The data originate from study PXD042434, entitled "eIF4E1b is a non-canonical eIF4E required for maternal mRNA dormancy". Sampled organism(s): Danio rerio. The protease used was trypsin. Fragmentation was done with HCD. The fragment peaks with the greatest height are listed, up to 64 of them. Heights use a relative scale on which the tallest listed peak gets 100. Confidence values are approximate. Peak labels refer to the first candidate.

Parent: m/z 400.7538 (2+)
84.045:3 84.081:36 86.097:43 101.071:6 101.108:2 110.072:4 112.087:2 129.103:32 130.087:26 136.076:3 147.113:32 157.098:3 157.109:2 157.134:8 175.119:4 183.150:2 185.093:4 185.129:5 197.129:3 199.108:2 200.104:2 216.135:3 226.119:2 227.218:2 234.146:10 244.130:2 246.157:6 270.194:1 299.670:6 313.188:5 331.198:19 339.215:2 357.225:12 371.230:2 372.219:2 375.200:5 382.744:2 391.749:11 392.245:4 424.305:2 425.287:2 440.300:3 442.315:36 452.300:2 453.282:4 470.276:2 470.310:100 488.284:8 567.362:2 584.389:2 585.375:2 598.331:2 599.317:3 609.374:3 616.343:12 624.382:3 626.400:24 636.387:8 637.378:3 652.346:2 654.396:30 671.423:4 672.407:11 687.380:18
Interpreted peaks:
147.11,y1
234.15,y2
331.20,y3
270.19,b2
357.23,b3
470.31,b4
567.36,b5
654.40,b6
129.10,y1-H2O
130.09,y1-NH3
216.14,y2-H2O
313.19,y3-H2O
339.22,b3-H2O
452.30,b4-H2O
453.28,b4-NH3
636.39,b6-H2O
442.32,a4
626.40,a6
391.75,precursor-H2O^2
392.25,precursor-NH3^2
157.10,internal-PS-CO
185.09,internal-PS
84.08,immonium K-NH3
86.10,immonium L/I
101.11,immonium K
112.09,immonium R-NH3
Hits:
1. RLSLPSK (98%)
Modified residues: none
Monoisotopic mass: 799.4916 Da
Precursor mass error: +1.8 ppm
Intensity explained: 75%
Bonds covered: 5 of 6
Measured neutral mass: 799.493 Da
Residues whose order the peaks leave open: R1-L2